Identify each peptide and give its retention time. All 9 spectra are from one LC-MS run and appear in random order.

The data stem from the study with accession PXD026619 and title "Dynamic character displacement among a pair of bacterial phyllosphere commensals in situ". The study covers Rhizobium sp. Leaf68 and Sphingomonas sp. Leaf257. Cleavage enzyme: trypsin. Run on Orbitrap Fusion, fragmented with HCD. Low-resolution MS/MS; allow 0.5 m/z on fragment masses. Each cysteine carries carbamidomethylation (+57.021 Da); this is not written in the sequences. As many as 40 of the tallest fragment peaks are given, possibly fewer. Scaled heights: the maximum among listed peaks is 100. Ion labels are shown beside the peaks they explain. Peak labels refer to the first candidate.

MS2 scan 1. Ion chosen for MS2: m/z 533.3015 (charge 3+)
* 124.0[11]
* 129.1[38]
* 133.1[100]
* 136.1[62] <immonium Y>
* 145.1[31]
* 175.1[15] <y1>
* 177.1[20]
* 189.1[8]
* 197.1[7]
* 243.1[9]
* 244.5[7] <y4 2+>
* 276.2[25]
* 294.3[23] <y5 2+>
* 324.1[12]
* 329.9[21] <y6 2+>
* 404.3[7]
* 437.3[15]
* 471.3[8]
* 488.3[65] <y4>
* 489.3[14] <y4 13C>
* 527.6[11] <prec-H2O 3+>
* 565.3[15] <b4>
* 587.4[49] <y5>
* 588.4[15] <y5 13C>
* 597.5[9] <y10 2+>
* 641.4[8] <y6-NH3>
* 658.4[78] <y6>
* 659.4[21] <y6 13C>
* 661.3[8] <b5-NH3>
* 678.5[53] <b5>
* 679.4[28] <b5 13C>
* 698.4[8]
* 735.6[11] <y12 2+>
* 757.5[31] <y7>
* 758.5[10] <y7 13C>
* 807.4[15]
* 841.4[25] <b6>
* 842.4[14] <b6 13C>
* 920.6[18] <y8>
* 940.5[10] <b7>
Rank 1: KLYCIYVAVGQKR (99%)
RT (min): 47.9

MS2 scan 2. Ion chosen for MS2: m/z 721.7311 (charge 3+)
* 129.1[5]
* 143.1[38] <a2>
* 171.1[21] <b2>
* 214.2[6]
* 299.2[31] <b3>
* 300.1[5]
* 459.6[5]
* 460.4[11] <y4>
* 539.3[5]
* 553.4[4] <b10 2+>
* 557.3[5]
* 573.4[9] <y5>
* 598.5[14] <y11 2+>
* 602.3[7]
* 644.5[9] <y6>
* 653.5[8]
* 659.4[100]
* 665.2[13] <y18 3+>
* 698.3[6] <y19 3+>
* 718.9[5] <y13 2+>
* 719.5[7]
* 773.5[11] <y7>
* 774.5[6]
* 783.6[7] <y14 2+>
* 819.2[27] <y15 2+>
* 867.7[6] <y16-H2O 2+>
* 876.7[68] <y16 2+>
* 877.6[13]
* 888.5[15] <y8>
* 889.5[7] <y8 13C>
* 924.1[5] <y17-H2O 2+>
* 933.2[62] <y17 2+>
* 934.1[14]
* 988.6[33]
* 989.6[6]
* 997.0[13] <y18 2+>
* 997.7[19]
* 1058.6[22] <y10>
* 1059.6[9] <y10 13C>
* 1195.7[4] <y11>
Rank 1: AVQIDAEKLHGIDEAITLAR (99%)
RT (min): 75.1

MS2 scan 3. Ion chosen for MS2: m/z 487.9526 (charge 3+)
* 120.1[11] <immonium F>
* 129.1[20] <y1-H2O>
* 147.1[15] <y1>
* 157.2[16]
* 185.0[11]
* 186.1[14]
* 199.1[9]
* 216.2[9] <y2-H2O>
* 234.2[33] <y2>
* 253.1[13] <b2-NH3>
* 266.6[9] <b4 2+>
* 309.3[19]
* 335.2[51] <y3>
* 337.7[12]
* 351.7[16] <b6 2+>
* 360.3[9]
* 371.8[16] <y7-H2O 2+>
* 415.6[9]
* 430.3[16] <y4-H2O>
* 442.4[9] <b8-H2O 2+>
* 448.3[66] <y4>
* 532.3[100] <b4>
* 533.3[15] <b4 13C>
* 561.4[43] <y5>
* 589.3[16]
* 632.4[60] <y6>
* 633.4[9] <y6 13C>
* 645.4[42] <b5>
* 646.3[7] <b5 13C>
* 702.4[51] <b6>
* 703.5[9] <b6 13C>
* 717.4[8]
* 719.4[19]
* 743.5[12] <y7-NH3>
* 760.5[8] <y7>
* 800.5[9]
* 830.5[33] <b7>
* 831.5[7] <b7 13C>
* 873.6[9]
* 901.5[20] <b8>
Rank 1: IRFDLGQAILTSK (99%)
RT (min): 79.6

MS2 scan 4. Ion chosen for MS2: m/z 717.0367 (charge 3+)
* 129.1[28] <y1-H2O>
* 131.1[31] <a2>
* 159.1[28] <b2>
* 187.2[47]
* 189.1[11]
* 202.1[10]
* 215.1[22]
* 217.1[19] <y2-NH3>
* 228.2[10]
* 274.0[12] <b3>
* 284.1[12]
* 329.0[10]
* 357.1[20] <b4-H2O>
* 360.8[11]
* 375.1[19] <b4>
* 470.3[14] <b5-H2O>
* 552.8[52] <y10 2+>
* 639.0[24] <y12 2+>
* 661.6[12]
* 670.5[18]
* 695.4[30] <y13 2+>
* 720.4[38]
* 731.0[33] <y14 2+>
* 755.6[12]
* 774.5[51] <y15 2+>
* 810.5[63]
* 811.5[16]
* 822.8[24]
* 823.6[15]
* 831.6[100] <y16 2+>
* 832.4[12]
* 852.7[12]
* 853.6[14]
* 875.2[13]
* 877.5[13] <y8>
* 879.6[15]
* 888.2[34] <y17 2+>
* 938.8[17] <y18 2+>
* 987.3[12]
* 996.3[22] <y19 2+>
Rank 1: SADTLNSAIGDARPGLQTFSK (99%)
RT (min): 63.5

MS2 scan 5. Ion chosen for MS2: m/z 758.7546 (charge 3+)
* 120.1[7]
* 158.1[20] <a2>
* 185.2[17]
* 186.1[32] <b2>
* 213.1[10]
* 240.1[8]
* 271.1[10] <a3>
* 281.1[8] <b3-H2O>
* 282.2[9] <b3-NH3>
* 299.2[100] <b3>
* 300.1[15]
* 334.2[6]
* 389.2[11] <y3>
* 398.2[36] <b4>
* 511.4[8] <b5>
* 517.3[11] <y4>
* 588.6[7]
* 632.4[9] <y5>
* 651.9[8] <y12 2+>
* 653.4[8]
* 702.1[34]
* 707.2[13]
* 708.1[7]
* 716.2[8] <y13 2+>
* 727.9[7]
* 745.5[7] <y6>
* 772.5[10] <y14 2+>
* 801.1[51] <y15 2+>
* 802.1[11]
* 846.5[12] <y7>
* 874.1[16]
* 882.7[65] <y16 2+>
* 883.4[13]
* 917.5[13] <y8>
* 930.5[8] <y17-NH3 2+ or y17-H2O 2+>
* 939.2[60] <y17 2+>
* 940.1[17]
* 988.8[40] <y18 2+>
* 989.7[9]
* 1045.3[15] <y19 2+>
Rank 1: NALVIYGLQQGSLATLDKNQK (99%)
RT (min): 79.5

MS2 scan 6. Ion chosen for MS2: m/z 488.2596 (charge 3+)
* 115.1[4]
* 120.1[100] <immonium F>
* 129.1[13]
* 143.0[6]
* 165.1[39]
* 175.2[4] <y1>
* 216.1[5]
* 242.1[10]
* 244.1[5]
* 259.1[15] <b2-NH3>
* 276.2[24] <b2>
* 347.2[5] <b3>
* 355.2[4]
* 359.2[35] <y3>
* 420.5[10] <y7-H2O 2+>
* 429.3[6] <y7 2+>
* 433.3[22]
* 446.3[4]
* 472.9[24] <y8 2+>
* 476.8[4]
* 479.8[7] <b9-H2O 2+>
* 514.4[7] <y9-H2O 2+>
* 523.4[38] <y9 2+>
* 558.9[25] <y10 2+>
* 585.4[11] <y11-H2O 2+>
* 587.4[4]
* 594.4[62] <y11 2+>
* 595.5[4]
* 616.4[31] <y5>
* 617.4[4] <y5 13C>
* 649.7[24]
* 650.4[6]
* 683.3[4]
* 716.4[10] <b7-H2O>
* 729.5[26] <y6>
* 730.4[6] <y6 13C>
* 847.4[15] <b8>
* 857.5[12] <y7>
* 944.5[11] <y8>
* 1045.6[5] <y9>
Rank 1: FQAATSQLEKPSR (99%)
RT (min): 27.8

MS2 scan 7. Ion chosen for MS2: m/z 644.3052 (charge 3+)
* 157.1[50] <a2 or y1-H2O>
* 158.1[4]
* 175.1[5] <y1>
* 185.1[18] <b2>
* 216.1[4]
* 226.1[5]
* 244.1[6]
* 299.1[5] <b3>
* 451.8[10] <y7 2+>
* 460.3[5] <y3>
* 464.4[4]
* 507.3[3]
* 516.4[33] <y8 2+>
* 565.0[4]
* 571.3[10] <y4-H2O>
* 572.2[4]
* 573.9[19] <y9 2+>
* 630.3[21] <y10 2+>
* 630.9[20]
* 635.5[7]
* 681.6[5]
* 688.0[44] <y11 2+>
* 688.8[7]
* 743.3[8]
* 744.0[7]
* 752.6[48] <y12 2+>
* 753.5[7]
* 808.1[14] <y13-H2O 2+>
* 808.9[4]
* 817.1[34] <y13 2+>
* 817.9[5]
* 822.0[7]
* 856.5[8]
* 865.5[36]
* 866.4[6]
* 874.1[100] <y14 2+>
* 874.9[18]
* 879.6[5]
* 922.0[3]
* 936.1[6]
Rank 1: ALNEEDLDEAEIERER (99%)
RT (min): 46.7

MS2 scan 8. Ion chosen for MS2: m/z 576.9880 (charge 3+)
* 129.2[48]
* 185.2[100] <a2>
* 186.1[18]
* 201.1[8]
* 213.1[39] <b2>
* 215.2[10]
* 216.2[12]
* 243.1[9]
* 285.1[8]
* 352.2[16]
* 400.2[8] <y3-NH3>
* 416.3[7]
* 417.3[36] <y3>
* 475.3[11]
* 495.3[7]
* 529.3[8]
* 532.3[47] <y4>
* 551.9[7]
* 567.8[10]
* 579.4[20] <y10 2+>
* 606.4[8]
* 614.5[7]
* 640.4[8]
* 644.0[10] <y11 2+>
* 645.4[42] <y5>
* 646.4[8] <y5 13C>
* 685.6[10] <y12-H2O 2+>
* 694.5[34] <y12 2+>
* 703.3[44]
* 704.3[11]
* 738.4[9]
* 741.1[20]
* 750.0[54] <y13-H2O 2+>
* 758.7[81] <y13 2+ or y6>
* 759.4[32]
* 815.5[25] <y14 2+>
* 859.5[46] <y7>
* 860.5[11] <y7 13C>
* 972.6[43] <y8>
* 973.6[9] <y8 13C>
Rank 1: VLETEGKLTLLDQNR (99%)
RT (min): 58.6

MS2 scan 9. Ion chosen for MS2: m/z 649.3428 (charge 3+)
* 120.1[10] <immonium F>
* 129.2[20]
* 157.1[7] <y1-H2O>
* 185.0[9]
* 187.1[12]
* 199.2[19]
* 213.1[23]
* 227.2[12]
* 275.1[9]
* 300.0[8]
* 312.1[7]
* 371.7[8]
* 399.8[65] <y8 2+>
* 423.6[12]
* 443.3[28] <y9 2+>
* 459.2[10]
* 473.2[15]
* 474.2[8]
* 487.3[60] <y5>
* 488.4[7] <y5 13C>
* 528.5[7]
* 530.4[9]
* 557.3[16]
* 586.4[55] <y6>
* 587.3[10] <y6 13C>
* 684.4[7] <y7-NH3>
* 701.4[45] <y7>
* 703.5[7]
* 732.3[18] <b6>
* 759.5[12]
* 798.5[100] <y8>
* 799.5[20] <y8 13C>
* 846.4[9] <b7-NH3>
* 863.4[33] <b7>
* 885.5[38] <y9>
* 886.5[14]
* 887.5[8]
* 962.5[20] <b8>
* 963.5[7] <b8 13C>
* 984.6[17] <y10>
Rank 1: FKNDNLMVVSPDVGGVVR (99%)
RT (min): 70.6